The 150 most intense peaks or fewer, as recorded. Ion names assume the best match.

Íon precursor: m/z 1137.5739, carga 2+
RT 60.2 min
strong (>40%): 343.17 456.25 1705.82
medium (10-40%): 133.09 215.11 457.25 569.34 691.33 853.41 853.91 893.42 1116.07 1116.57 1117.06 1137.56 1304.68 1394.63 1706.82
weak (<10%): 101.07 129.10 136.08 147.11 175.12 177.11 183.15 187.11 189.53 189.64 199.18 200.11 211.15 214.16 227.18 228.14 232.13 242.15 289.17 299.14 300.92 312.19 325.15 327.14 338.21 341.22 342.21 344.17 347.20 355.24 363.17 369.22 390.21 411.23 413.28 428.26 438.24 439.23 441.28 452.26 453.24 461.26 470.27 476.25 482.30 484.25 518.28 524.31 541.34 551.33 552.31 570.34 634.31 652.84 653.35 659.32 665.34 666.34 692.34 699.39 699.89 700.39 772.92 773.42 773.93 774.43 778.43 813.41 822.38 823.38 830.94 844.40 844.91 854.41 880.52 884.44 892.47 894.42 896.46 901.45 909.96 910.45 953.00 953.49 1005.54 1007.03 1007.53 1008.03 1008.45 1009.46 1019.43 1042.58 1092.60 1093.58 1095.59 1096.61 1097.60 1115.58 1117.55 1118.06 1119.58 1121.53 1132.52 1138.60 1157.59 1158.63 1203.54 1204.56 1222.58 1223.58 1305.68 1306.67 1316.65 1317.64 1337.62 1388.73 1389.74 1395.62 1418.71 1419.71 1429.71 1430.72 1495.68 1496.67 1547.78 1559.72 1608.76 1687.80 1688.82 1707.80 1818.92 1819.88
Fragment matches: 147.11 is y1 | 347.20 is y3 | 476.25 is y4 | 634.31 is y6 | 691.33 is y7 | 822.38 is y8 | 893.42 is y9 | 1008.45 is y10 | 1121.53 is y11 | 1222.58 is y12 | 1394.63 is y14 | 1495.68 is y15 | 1608.76 is y16 | 1705.82 is y17 | 853.41 is y17(2+) | 909.96 is y18(2+) | 215.11 is b2 | 343.17 is b3 | 456.25 is b4 | 569.34 is b5 | 880.52 is b8 | 129.10 is y1-18 | 1204.56 is y12-18 | 1687.80 is y17-18 | 844.40 is y17-18(2+) | 325.15 is b3-18 | 438.24 is b4-18 | 551.33 is b5-18 | 552.31 is b5-17 | 187.11 is a2 | 428.26 is a4 | 541.34 is a5 | 183.15 is LP-28 internal | 199.18 is LL-28 internal | 211.15 is LP internal | 214.16 is QL-28 internal | 227.18 is LL internal | 228.14 is VQ internal | 242.15 is QL internal | 312.19 is PLT internal | 341.22 is VQL internal | 355.24 is QLL internal | 369.22 is PLTG internal | 484.25 is PLTGD internal | 101.07 is immonium Q | 344.17 is b3 13C | 457.25 is b4 13C | 570.34 is b5 13C | 692.34 is y7 13C | 823.38 is y8 13C | 844.91 is y17-18(2+) 13C | 853.91 is y17(2+) 13C | 854.41 is y17(2+) 13C2 | 894.42 is y9 13C | 910.45 is y18(2+) 13C | 1223.58 is y12 13C | 1395.62 is y14 13C | 1496.67 is y15 13C | 1706.82 is y17 13C
Ranked matches: {"DVQLLPLTGDTLDAMGGTEAEK": "99%"}
Modified residues: none
Bonds covered: 17 of 21
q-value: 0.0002
Neutral mass: 2273.133 Da
Another precursor seems to contribute: AEKDETDTELALLYAQAQNPDSINIFGATGGR, charge 3, m/z 1136.90; its peaks: 175.12 is y1 | 289.17 is y3 | 390.21 is y4 | 518.28 is y6 | 665.34 is y7 | 778.43 is y8 | 892.47 is y9 | 1019.43 is b9 | 1132.52 is b10 | 1304.68 is y13 | 1316.65 is b12

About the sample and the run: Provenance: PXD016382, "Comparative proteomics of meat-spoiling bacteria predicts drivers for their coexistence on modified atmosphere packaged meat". Sample conditions: material: bacterial cells; medium: meat simulation medium; time: exponential growth phase. The peptides come from proteins digested with trypsin. Acquisition: HCD on Q Exactive HF-X.